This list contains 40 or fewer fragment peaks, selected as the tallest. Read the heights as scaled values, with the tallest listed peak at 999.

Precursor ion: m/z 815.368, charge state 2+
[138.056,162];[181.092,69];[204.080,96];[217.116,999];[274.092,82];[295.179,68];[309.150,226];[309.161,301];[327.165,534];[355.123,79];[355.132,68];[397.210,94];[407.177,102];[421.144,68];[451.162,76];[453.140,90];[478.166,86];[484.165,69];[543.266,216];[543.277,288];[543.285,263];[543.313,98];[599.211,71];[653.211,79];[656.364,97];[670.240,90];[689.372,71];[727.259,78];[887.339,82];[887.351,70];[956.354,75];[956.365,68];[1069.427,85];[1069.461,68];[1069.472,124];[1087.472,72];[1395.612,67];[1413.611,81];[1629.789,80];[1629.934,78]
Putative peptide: EENEDAGAASLPTQPT 0.90
Share of listed intensity explained: 48%; Backbone bonds with an ion: 4 of 15; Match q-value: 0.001; Protein: Vacuolar protein sorting-associated protein VTA1 homolog (VTA1, Q9NP79); Residues: 176-191; Neutral mass: 1628.721 Da; Order not shown by the fragments: E1-A9, P12-Q14, P15-T16
Explained peaks: {"y2": 217.116, "y3-H2O": 327.165, "b3-H2O": 355.123, "b4-H2O": 484.165, "y5": 543.277, "y6": 656.364, "b6-H2O": 670.240, "b7-H2O": 727.259, "b9": 887.339, "b10-H2O": 956.354, "b11-H2O": 1069.427, "b11": 1087.472, "b14-H2O": 1395.612, "b14": 1413.611}

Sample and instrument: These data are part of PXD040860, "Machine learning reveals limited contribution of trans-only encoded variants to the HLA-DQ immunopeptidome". The sample comes from Homo sapiens. These peptides were analyzed without prior protease digestion. The peptides were measured on TripleTOF 5600.